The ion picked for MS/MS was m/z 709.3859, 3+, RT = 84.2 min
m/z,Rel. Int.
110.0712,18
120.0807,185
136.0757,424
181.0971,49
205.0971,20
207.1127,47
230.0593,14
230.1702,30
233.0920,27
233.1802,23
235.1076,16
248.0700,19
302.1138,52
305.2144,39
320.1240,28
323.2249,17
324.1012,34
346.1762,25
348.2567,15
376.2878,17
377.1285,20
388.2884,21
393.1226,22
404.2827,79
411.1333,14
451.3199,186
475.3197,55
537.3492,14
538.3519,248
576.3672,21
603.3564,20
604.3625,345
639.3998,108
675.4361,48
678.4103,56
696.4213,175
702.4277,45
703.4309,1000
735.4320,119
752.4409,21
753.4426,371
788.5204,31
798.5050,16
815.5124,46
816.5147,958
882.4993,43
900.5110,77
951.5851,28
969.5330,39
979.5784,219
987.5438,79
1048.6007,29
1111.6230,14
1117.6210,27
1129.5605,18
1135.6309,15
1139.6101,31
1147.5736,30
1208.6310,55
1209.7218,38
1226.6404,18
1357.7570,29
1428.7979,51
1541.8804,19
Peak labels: 451.3199: y1, 538.3519: y2, 639.3998: y3, 696.4213: y4, 753.4426: y5, 900.5110: y6, 987.5438: y7, 1147.5736: y8, 404.2827: b1, 475.3197: b2, 604.3625: b3, 703.4309: b4, 816.5147: b5, 979.5784: b6, 1139.6101: b7, 1226.6404: b8, 678.4103: y4-H2O, 735.4320: y5-H2O, 882.4993: y6-H2O, 969.5330: y7-H2O, 1129.5605: y8-H2O, 798.5050: b5-H2O, 1208.6310: b8-H2O, 376.2878: a1, 576.3672: a3, 675.4361: a4, 788.5204: a5, 951.5851: a6, 205.0971: internal FG, 207.1127: internal SF-CO, 230.0593: internal C[+57.0215]S-H2O, 235.1076: internal SF, 248.0700: internal C[+57.0215]S, 324.1012: internal YC[+57.0215], 393.1226: internal YC[+57.0215]S-H2O, 411.1333: internal YC[+57.0215]S, 120.0807: immonium F, 136.0757: immonium Y, 305.2144: tag ion
Possible sequences:
1. [+304.2071]-VAEVIYC[+57.0215]SFGGTSK[+304.2071] - 0.99
Elemental formula: C83[13C]14H154N18[15N]4O28S
Calculated mass: 2125.1375 Da
Cleavages seen: 13 of 13
From protein: ubiquitinyl hydrolase 1 (Usp32, A0ABK0LXJ2)
Neutral mass: 2125.136 Da
Order not shown by the fragments: none

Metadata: This sample is of Rattus norvegicus origin. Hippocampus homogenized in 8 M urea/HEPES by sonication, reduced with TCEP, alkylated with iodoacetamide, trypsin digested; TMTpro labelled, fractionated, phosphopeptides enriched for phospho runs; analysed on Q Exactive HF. Sample details: material: hippocampus; time: aged (70 weeks old at start); tmt mix: ethanol gavage and water gavage rats; fraction: 5. Digestion was done with trypsin. Run on Q Exactive HF.